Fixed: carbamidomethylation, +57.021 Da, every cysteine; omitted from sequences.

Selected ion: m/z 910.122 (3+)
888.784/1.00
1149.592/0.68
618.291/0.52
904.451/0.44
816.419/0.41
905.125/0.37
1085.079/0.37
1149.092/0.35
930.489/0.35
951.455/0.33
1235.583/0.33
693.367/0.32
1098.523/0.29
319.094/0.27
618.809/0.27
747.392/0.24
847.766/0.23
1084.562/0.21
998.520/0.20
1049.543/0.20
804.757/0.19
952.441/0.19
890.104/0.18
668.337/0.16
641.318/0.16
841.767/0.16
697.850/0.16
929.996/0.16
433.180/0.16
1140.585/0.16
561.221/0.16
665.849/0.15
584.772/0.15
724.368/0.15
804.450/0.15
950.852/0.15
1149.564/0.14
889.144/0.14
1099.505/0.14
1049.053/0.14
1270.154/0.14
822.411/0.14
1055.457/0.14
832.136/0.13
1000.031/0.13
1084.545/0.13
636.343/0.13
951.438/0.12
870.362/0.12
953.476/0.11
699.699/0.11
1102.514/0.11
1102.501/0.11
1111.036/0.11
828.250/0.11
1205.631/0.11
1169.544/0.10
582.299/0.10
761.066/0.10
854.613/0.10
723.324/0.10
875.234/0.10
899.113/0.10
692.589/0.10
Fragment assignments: 636.343 y5, 693.367 y6 +G, 822.411 y7 +E, 951.455 y8 +E, 1098.523 y9 +F, 1235.583 y10 +H, 618.291 y10++, 724.368 y12++ +LV, 929.996 y16++, 998.520 y17++ +H, 1049.053 y18++ +T, 1084.562 y19++ +A, 1149.092 y20++ +E, 1205.631 y21++ +I, 1270.154 y22++ +E, 319.094 b2 +[Acetyl]-M[Oxidation]E, 561.221 b4 +IE, 870.362 b7 +ATH, 1055.457 b9 +NA, 584.772 b10++ +I, 641.318 b11++ +L, 697.850 b12++ +L, 747.392 b13++ +V, 1111.036 b19++, 1140.585 y20-NH3++, 1102.514 b19-NH3++, 888.784 prec-CH4SO+++, 904.451 prec-NH3+++, 930.489 y16++ M+1, 1149.592 y20++ M+1
Likeliest peptide: [Acetyl]-M[Oxidation]EIEATHNAILLVHFEEGQFVSR
Conf.: near certain, 99%
Mods: acetylation on the N-terminus and oxidation on M1
Chemical formula: C121H186N32O38S
Cleavages seen: 18 of 22
Order taken from the database: N8-A9, F20-R23

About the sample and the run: Organism: Candidatus Lokiarchaeum ossiferum. Sample conditions: material: formaldehyde-crosslinked cell lysate; treatment: IgG beads (control); extract: immunoprecipitation, on-bead digest. Cleavage enzyme: trypsin. Source instrument: timsTOF HT.